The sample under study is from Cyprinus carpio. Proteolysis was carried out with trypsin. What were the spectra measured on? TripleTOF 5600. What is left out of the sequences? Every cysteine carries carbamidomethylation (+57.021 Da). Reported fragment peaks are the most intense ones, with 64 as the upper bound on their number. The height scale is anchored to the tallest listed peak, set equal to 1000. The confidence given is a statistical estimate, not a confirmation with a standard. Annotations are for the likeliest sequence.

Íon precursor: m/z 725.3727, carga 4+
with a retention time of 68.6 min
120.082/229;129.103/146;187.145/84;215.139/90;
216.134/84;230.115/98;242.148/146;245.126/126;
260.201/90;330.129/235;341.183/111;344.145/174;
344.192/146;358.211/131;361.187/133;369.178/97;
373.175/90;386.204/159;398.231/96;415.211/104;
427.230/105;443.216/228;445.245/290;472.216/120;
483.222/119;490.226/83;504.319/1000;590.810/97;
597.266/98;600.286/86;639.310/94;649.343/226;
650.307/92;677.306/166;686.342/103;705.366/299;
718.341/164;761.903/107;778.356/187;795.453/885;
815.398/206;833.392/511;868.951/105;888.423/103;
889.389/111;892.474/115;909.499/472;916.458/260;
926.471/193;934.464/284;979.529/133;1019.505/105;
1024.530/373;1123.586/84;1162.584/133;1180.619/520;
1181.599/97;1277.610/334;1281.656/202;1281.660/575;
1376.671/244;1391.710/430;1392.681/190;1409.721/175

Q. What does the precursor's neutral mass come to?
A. Subtract 1.00728 from the m/z and multiply the result by 4: 2897.462 Da.

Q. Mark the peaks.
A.
imm. F: 120.082
y1-18: 129.103
int TL-28: 187.145
int TL: 215.139
b2: 216.134
int QT: 230.115
y2: 260.201
int DDV: 330.129
y6-17^2: 341.183
int LDD: 344.145
b3: 344.192
int KQT: 358.211
int TGVD: 373.175
int QTGV: 386.204
y7^2: 398.231
b4-18: 427.230
int LDDV: 443.216
b4: 445.245
y4: 504.319
y11^2: 590.810
b12^2: 639.310
int PGHPFI: 649.343
b7: 686.342
y13^2: 705.366
y14^2: 761.903
y7: 795.453
b8-18: 815.398
y16^2: 868.951
y8-17: 892.474
y8: 909.499
b9-18: 916.458
y17^2: 926.471
b9: 934.464
y9: 1024.530
y10: 1123.586
b11: 1162.584
y11: 1180.619
b12: 1277.610
y12: 1281.660
b13: 1376.671
y13-18: 1391.710
y13-17: 1392.681
y13: 1409.721

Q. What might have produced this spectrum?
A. SKQTPSGFTLDDVIQTGVDNPGHPFIK, near certain, 99%

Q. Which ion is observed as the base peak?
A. The ion y4 gives the peak at m/z 504.319; it corresponds to the last 4 residues (PFIK), charge 1+.

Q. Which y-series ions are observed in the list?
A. y2, y4, y7, y8, y9, y10, y11, y12, y13, y14, y16 and y17.

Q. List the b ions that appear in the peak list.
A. b2, b3, b4, b7, b9, b11, b12 and b13.

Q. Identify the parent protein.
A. creatine kinase (A0A8C1QGM4), residues 44 to 70 (not unique: other genes encoding it, 1).